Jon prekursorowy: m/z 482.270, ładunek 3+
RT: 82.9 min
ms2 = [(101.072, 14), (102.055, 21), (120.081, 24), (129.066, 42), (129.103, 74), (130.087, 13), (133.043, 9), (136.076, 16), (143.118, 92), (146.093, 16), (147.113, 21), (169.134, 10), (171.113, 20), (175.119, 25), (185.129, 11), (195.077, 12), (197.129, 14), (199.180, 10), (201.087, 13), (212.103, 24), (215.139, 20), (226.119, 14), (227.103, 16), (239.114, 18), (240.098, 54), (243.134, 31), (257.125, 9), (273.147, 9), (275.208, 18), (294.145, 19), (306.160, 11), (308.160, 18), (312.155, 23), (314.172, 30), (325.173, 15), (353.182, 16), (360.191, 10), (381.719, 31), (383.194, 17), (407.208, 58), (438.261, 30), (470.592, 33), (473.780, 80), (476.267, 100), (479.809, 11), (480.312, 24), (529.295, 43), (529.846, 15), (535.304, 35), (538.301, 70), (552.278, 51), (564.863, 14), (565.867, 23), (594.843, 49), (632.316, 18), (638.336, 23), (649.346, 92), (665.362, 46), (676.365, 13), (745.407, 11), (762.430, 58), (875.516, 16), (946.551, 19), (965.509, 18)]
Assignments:
| m/z | ion |
|---|---|
| 101.072 | a(1) |
| 102.055 | E immonium |
| 175.119 | y(1) |
| 185.129 | int(AL) |
| 201.087 | int(EA) |
| 215.139 | int(LE-CO) |
| 239.114 | b(2)-H2O |
| 240.098 | b(2)-NH3 |
| 243.134 | int(LE) |
| 257.125 | b(2) |
| 306.160 | y(2) |
| 314.172 | int(LEA) |
| 325.173 | y(5)++ |
| 353.182 | b(3)-NH3 |
| 381.719 | y(6)++ |
| 407.208 | y(3) |
| 438.261 | y(7)++ |
| 473.780 | y(8)++ |
| 476.267 | precursor-H2O+++ |
| 529.295 | y(9)-H2O++ |
| 535.304 | y(4) |
| 538.301 | y(9)++ |
| 552.278 | b(5)-H2O |
| 594.843 | y(10)++ |
| 632.316 | y(5)-NH3 |
| 649.346 | y(5) |
| 665.362 | b(6)-H2O |
| 745.407 | y(6)-NH3 |
| 762.430 | y(6) |
| 875.516 | y(7) |
| 946.551 | y(8) |
Matches:
* QQLEALLNKTMR 0.99
Modifications: none
Elemental formula: C61H109N19O19S
Calculated monoisotopic mass: 1443.7868 Da
Source protein: N-alpha-acetyltransferase 38, NatC auxiliary subunit (NAA38, Q9BRA0)
Observed mass: 1443.788 Da

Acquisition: Taxon: Homo sapiens. Sample details: strain: K562; material: cytoplasmic fraction; extract: total protein; method: nanoLC-MS/MS Q Exactive Plus, data-dependent. Peptides were produced with trypsin as the protease. Peptide fragmentation: HCD.